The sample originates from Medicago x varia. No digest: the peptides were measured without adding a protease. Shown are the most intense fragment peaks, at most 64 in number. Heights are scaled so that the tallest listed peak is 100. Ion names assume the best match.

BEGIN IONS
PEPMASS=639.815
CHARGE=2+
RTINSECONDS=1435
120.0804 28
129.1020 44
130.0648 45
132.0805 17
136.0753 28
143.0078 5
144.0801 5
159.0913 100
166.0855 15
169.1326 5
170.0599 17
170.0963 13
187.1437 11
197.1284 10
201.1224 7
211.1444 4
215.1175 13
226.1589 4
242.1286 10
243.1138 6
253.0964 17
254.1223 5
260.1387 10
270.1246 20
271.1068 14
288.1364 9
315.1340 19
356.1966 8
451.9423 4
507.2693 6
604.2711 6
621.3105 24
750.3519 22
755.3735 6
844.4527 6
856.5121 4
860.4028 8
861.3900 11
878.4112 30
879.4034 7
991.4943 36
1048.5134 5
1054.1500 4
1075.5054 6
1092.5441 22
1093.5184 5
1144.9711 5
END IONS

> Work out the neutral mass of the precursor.
(m/z − 1.00728) × 2 = 1277.615 Da.

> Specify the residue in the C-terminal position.
Phenylalanine, symbol F.

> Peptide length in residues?
It contains 10 residues.

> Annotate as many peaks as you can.
120.0804 (Imm-F); 159.0913 (Imm-W); 166.0855 (y1); 260.1387 (a2); 270.1246 (b2-H2O); 288.1364 (b2); 507.2693 (y4); 621.3105 (y5); 750.3519 (y6); 860.4028 (y7-H2O); 861.3900 (y7-NH3); 878.4112 (y7); 991.4943 (y8); 1092.5441 (y9)

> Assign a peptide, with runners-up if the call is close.
1. WTLQENRNAF, secure

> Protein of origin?
(S)-2-hydroxy-acid oxidase (MTR_2g070420, A0A072V9Z1, Medicago truncatula), residues 34 to 43 (shared; other genes: 5).

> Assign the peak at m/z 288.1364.
Assignment for m/z 288.1364: b2, i.e. the first 2 residues (WT), charge 1+.